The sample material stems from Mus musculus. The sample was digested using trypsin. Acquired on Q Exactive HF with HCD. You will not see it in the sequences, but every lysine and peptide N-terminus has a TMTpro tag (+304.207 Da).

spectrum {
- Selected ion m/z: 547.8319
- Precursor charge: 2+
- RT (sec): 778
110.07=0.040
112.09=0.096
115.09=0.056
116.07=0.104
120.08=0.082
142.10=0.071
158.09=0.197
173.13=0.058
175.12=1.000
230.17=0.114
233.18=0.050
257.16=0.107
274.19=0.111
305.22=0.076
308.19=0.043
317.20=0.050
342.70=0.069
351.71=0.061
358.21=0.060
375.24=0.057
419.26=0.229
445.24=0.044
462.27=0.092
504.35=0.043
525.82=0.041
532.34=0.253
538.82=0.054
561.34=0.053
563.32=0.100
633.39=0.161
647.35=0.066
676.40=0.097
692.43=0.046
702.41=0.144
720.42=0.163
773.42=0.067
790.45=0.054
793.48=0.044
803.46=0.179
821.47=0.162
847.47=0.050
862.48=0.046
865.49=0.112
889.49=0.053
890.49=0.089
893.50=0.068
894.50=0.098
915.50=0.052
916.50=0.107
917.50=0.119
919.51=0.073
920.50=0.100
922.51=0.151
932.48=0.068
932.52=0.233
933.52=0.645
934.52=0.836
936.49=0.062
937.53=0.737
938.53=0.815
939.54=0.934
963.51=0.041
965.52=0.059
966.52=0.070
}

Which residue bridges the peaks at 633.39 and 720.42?
It works out to 87.03, which fits serine (S) (residue mass 87.03).

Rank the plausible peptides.
NLTSTVR
ID confidence: very high

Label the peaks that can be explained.
175.12	y1
274.19	y2
375.24	y3
462.27	y4
563.32	y5
676.40	y6
419.26	b1
532.34	b2
633.39	b3
720.42	b4
821.47	b5
158.09	y1-NH3
257.16	y2-NH3
358.21	y3-NH3
445.24	y4-NH3
702.41	b4-H2O
803.46	b5-H2O
504.35	a2
692.43	a4
793.48	a5
538.82	parent-H2O++
112.09	imm R-NH3
305.22	tag ion